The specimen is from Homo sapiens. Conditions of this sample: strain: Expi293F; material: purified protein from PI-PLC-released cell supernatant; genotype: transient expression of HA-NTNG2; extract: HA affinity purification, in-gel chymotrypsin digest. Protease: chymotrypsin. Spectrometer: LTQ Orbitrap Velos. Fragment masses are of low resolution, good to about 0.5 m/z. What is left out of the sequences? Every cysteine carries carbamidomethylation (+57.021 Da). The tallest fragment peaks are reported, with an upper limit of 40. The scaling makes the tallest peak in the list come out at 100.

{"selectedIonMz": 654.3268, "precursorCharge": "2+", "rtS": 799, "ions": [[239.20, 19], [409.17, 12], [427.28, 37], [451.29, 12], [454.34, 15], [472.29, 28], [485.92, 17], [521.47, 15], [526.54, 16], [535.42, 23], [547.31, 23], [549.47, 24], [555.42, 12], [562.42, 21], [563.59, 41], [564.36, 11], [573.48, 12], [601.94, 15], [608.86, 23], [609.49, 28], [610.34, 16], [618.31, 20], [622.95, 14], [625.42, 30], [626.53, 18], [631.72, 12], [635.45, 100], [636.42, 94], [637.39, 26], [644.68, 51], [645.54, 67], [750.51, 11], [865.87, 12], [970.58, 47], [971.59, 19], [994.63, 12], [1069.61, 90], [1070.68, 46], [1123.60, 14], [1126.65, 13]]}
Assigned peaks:
239.20 y(2)
451.29 y(4)
485.92 b(9)^2
535.42 b(10)^2
562.42 y(5)-NH3 or y(10)^2
636.42 y(6)
637.39 y(6) M+1
645.54 precursor-H2O^2
750.51 y(7)
970.58 b(9)
971.59 b(9) M+1
994.63 y(9)
1069.61 b(10)
1070.68 b(10) M+1
1123.60 y(10)
1126.65 b(11)
Match: IAEDENGKIVGY [99%]
Error: -1.1 ppm; Share of listed intensity explained: 48%; Bonds covered: 8 of 11; Protein match: N-alpha-acetyltransferase 10 (NAA10, P41227); Stretches of unproven order: I1-A2, D4-E5, G7-K8